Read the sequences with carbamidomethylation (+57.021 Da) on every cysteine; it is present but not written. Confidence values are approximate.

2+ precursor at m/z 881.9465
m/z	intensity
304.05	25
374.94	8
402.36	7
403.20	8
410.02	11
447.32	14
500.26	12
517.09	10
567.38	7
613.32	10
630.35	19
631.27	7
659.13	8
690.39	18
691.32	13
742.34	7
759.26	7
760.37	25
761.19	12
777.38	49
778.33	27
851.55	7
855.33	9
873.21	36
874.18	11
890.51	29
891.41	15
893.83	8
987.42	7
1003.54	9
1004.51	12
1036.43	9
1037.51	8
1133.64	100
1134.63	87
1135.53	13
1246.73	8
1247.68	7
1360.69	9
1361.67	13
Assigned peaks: 402.36 is y4, 659.13 is y7, 760.37 is y8, 1036.43 is y10, 1133.64 is y11, 567.38 is y11++, 1246.73 is y12, 1360.69 is y13, 304.05 is b3, 403.20 is b4, 517.09 is b5, 630.35 is b6, 890.51 is b8, 1003.54 is b9, 1361.67 is b13, 742.34 is y8-H2O, 855.33 is y9-H2O, 500.26 is b5-NH3, 613.32 is b6-NH3, 873.21 is precursor-H2O++, 631.27 is b6 13C, 761.19 is y8 13C, 891.41 is b8 13C, 1134.63 is y11 13C, 1247.68 is y12 13C
Suggested sequence: STDVNLPYITADATGPK
Probability correct: 0.99
Modified residues: none | Elemental formula: C77H123N19O28 | Theoretical neutral mass: 1761.8785 Da | Matched intensity: 70% | Bond coverage: 9 of 16 | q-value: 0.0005 | Neutral mass: 1761.878 Da | Cleavage: one end was not made by the enzyme

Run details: The peptides come from proteins digested with trypsin. The mass spectrometer used was Orbitrap Fusion, with HCD as the fragmentation method. The fragment scans are low resolution (about ±0.5 m/z).